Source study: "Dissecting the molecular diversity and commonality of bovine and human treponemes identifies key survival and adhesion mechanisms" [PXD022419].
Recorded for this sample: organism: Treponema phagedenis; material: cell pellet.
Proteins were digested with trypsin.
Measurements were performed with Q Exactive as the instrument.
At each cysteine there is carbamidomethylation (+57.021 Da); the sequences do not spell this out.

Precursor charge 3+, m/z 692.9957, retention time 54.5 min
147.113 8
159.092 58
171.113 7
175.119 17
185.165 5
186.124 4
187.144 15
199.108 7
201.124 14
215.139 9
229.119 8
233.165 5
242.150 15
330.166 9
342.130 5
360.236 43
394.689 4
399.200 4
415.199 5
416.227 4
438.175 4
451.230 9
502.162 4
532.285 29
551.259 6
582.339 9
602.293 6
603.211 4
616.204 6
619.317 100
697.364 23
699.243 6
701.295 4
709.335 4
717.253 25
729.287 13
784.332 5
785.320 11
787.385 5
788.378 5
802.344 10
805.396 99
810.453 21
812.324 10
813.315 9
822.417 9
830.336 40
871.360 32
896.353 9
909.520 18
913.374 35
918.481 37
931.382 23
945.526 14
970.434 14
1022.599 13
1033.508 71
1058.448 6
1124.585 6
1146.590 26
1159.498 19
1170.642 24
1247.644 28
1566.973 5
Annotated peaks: -
Leading candidate: none found